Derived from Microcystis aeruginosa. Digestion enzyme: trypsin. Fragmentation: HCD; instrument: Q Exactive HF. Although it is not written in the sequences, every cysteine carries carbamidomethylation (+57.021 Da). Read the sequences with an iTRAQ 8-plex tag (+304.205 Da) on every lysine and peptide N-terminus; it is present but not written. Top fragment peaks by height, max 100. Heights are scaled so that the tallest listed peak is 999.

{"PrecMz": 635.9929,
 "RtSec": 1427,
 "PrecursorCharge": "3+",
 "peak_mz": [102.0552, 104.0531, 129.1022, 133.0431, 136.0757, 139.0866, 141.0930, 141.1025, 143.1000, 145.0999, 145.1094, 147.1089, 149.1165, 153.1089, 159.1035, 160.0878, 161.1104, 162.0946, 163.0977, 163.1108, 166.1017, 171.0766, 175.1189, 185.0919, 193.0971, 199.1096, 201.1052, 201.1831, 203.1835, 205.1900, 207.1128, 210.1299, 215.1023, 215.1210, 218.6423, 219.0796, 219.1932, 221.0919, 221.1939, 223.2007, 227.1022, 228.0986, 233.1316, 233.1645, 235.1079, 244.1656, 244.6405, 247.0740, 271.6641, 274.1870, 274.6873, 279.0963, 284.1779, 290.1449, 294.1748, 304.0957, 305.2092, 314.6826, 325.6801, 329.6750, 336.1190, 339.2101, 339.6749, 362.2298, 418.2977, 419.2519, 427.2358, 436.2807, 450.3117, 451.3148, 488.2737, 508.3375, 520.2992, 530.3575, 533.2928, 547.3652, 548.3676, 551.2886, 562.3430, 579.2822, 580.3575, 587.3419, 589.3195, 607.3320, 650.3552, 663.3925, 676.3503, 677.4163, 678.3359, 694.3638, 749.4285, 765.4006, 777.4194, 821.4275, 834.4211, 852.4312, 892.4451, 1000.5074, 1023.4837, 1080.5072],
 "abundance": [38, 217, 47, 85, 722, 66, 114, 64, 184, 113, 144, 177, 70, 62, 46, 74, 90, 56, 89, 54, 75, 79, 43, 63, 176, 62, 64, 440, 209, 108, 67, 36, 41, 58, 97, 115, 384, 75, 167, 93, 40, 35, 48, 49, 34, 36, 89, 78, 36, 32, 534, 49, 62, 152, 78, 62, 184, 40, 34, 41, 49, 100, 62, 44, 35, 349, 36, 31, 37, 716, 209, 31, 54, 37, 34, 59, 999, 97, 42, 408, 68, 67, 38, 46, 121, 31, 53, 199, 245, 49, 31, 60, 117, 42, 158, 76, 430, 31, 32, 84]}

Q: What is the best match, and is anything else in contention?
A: NCVVDMGYDPK
Estimated confidence: 0.99

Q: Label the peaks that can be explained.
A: y1 (451.3148), y2 (548.3676), y2 2+ (274.6873), y3 (663.3925), b1 (419.2519), b2 (579.2822), b4 (777.4194), b5 (892.4451), b6 (1023.4837), b7 (1080.5072), y2-H2O (530.3575), a2 (551.2886), a3 (650.3552), a4 (749.4285), internal GY-CO (193.0971), internal VD (215.1023), internal DM-CO (219.0796), internal GY (221.0919), internal DM (247.0740), internal YD (279.0963), internal DMG (304.0957), internal GYD (336.1190), Imm-M (104.0531), Imm-C(cam) (133.0431), Imm-Y (136.0757), tag ion (305.2092)

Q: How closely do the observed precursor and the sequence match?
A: Calculated m/z 635.9935 implies an error of -0.9 ppm.

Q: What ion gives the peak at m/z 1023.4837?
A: Ion: b6. m/z: 1023.4837. Corresponds to the first 6 residues (NCVVDM), charge 1+.

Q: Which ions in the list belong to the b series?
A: b1, b2, b4, b5, b6 and b7.

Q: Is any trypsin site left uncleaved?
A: None.